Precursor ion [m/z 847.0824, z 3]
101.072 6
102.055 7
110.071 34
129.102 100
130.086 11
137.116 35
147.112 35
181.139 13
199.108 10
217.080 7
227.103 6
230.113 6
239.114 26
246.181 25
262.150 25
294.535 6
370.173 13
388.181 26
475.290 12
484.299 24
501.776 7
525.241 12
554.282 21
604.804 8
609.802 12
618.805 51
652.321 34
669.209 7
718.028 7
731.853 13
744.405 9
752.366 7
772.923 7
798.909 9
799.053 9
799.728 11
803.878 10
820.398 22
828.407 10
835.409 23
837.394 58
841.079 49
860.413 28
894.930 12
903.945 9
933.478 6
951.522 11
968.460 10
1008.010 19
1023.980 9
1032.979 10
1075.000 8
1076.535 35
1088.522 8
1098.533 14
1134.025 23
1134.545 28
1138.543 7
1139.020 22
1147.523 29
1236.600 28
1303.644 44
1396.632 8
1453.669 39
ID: GSKDHNIRAQEPESGLSEETQVK
Confidence in the match: firm
Not ruled out: none in contention
Share of listed intensity explained: 66%
Organism: Homo sapiens
Measured neutral mass: 2538.225 Da
Peak annotations:
101.072 6 immonium Q
102.055 7 immonium E
110.071 34 immonium H
129.102 100 y1-H2O
130.086 11 y1-NH3
137.116 35 unassigned
147.112 35 y1
181.139 13 unassigned
199.108 10 int(EP-CO)
217.080 7 int(ES)
227.103 6 int(EP)
230.113 6 int(TQ)
239.114 26 unassigned
246.181 25 y2
262.150 25 unassigned
294.535 6 unassigned
370.173 13 b4-H2O
388.181 26 b4
475.290 12 y4
484.299 24 unassigned
501.776 7 unassigned
525.241 12 b5
554.282 21 b10^2
604.804 8 unassigned
609.802 12 b11-H2O^2
618.805 51 b11^2
652.321 34 y12^2
669.209 7 unassigned
718.028 7 unassigned
731.853 13 b13^2
744.405 9 unassigned
752.366 7 b7
772.923 7 unassigned
798.909 9 unassigned
799.053 9 unassigned
799.728 11 unassigned
803.878 10 b15^2
820.398 22 y7
828.407 10 unassigned
835.409 23 unassigned
837.394 58 unassigned
841.079 49 precursor-H2O^3
860.413 28 b16^2
894.930 12 b17-H2O^2
903.945 9 b17^2
933.478 6 y8
951.522 11 unassigned
968.460 10 b18^2
1008.010 19 y18^2
1023.980 9 b19-H2O^2
1032.979 10 b19^2
1075.000 8 b20-NH3^2
1076.535 35 y19^2
1088.522 8 unassigned
1098.533 14 unassigned
1134.025 23 unassigned
1134.545 28 unassigned
1138.543 7 b21-H2O^2
1139.020 22 b21-NH3^2
1147.523 29 b21^2
1236.600 28 b11
1303.644 44 y12
1396.632 8 unassigned
1453.669 39 unassigned

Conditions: The sample material stems from Homo sapiens. Sample conditions: material: cell lysate; method: SILAC, Q Exactive; silac pair: MCF-10A vs MCF-7. Peptides were produced with trypsin as the protease. Peptides were fragmented with HCD.